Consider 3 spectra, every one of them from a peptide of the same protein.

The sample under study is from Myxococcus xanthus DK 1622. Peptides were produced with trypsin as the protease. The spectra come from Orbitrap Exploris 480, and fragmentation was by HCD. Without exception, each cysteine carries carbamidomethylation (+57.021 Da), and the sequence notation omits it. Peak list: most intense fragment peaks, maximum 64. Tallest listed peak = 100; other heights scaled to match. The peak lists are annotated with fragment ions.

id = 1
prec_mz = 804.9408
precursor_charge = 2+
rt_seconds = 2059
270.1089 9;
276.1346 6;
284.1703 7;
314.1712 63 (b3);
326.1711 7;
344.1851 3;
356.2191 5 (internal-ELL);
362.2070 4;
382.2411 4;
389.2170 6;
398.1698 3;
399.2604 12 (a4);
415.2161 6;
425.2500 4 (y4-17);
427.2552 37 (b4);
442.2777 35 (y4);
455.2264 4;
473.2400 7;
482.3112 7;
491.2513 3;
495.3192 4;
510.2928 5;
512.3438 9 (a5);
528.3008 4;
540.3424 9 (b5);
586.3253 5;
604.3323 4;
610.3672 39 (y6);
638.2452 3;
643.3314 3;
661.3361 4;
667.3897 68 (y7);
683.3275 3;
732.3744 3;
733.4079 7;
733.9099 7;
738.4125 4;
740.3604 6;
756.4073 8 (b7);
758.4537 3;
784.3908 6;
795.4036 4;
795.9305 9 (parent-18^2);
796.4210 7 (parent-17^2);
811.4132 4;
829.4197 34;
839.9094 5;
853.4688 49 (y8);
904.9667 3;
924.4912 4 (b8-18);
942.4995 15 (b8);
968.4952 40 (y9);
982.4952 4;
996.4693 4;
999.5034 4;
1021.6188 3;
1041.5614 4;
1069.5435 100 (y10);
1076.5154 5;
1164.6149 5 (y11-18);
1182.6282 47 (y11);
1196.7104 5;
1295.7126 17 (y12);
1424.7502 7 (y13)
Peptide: LAELLTDWGPAPGLR, 0.99

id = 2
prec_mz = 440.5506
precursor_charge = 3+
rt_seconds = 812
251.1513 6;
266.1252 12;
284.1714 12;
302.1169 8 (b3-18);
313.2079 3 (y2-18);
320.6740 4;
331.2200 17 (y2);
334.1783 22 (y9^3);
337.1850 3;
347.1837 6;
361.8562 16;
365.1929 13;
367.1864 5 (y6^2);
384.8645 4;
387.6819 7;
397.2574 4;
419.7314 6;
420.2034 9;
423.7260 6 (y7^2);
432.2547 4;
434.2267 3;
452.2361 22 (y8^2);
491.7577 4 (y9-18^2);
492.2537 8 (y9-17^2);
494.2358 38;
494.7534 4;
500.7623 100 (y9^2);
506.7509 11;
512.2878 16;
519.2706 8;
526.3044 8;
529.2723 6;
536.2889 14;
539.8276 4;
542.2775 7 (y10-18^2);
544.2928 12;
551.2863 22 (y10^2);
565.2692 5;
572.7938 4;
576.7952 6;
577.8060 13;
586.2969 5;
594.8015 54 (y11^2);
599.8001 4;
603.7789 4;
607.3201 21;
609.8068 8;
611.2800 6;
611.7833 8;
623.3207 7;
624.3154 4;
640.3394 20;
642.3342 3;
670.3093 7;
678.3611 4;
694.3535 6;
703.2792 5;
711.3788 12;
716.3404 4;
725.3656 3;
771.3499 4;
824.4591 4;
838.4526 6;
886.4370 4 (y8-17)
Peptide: MSTPGLSAEDRR, 0.99
Probable second peptide in the scan: HQVELANELHK (3+), giving 266.1252 [b2], 284.1714 [y2], 365.1929 [b3], 397.2574 [y3], 494.2358 [b4], 607.3201 [b5], 640.3394 [y5], 678.3611 [b6], 711.3788 [y6], 824.4591 [y7]

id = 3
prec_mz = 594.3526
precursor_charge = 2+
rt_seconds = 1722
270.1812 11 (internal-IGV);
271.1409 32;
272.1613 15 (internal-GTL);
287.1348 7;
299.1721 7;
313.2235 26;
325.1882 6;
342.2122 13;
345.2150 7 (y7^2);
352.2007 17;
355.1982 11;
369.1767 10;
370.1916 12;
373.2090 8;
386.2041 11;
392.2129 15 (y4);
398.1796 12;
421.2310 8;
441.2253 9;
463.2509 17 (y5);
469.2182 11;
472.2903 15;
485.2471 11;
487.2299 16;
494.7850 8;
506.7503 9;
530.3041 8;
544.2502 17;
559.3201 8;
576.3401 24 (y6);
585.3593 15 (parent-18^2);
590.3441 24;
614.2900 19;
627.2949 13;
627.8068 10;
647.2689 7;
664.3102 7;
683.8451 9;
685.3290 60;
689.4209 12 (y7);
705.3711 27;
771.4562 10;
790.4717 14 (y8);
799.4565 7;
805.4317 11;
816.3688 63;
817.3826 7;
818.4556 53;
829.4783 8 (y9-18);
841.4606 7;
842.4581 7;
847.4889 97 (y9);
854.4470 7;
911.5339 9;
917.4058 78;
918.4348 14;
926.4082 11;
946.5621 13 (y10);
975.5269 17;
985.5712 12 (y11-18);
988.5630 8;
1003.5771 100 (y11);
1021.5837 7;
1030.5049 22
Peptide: AIGVGTLLASASK, 0.99

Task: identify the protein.
SEC-C motif domain protein (MXAN_5551, Q1D0Y3).

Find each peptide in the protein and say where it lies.
LAELLTDWGPAPGLR (78-92), MSTPGLSAEDRR (149-160), AIGVGTLLASASK (161-173).

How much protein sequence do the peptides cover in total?
40 of 441 residues (9%).